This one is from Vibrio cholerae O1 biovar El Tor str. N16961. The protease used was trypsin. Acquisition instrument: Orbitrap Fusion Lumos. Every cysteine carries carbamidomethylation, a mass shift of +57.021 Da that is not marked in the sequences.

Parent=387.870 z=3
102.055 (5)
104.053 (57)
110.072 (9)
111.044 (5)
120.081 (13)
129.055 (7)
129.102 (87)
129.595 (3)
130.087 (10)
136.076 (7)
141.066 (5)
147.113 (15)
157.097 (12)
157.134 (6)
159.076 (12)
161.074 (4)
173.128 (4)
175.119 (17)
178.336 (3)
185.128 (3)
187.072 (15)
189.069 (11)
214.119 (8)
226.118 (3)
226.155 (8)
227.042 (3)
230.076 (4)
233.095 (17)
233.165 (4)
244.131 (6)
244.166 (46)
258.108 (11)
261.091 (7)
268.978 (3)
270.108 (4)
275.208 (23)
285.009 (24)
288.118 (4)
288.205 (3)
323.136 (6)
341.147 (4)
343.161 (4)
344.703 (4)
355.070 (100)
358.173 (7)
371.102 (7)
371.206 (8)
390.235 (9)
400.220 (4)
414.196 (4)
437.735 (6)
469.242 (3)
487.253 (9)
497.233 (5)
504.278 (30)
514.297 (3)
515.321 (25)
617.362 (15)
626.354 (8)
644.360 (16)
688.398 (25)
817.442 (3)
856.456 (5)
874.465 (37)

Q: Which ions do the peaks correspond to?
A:
147.113: y1+ +K
275.208: y2+ +K
390.235: y3+ +D
504.278: y4+ +N
617.362: y5+ +I
688.398: y6+ +A
344.703: y6++
817.442: y7+ +E
874.465: y8+ +G
437.735: y8++
189.069: b2+ +MG
129.102: y1-H2O+
130.087: y1-NH3+
129.595: y2-NH3++
487.253: y4-NH3+
244.131: y4-NH3++
400.220: y7-H2O++
856.456: y8-H2O+
161.074: a2+
214.119: int GVG
258.108: int GEA
343.161: int IND
358.173: int NDK
414.196: int AIND
102.055: imm E
104.053: imm M

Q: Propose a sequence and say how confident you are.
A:
- MGVGEAINDKK | high, 99%

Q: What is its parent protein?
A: Large ribosomal subunit protein uL5 (rplE, Q9KNZ6), residues 38 to 48.